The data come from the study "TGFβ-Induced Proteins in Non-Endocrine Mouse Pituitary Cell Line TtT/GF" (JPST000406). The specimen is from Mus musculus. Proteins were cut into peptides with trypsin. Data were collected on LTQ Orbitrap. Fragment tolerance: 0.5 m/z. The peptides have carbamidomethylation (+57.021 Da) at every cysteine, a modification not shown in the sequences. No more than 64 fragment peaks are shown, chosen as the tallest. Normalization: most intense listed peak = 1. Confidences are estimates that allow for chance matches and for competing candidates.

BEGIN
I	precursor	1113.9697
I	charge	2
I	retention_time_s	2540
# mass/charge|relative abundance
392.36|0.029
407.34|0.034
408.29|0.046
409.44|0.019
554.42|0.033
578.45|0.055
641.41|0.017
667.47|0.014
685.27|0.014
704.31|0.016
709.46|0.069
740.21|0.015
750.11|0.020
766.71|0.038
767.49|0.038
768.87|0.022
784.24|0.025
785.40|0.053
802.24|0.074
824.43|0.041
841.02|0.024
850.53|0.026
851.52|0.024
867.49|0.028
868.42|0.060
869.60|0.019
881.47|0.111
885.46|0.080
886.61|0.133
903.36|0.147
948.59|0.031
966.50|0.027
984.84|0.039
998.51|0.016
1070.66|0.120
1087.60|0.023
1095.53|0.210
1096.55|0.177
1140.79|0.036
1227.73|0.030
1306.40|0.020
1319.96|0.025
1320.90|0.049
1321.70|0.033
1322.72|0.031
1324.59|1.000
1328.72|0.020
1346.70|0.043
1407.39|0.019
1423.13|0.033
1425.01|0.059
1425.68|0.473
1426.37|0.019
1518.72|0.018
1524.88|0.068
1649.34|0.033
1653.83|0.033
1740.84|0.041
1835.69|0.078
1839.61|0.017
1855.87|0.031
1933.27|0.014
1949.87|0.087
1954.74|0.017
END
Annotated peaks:
  392.36 y3
  578.45 y5
  709.46 y6
  824.43 y7
  881.47 y8
  1227.73 y11
  1324.59 y12
  1425.68 y13
  1524.88 y14
  1653.83 y15
  1740.84 y16
  1855.87 y17
  802.24 b7
  903.36 b8
  1087.60 b10
  1346.70 b12
  1518.72 b14
  1835.69 b17
  1949.87 b18
  685.27 b6-H2O
  784.24 b7-H2O
  785.40 b7-NH3
  885.46 b8-H2O
  886.61 b8-NH3
  1070.66 b10-NH3
  1328.72 b12-H2O
Proposed peptide: NQEDSEVTPSCVGDMADNPR[+6.0201]
Probability correct: 99%
Elemental formula: C80[13C]6H137N27O38S2
Matched intensity: 67%
Backbone bonds with an ion: 14 of 19
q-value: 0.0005
Protein: Septin-9 (Septin9, Q80UG5)
Residues the ladder does not order: N1-E3, C11-V12, A16-D17, P19-R20